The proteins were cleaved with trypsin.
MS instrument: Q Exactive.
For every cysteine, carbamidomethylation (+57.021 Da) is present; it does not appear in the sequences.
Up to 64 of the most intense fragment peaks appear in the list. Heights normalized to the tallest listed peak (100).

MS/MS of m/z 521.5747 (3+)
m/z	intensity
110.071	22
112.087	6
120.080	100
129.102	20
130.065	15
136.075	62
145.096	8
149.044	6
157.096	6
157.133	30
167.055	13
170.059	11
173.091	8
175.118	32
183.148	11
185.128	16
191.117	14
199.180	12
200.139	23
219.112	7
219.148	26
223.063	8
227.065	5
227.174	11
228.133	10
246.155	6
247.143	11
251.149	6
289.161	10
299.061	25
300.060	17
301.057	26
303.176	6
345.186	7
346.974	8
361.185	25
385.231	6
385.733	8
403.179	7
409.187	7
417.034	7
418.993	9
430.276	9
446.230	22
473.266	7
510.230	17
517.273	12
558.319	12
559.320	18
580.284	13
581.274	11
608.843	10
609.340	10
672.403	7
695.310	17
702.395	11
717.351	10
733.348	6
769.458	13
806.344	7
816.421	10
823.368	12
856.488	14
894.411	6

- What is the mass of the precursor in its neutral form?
  1561.702 Da, from (m/z − 1.00728) × 3.

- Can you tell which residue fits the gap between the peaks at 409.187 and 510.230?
  The separation is 101.043, consistent with threonine (T) at residue mass 101.048.

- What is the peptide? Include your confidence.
  FVNIYEDTATSM(ox)R
Est. probability: 99%

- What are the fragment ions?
  175.118 = y_1+; 409.187 = y_3+; 510.230 = y_4+; 581.274 = y_5+; 247.143 = b_2+; 361.185 = b_3+; 345.186 = y_3-CH4SO+; 517.273 = y_5-CH4SO+; 733.348 = y_7-CH4SO+; 219.148 = a_2+; 112.087 = Imm-R-NH3; 120.080 = Imm-F; 136.075 = Imm-Y

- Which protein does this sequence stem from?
  Putative Nitrite oxidoreductase, beta subunit (NITMOv2_4027, A0A0K2GHK9), residues 136 to 148; it is shared, with other genes numbering 4.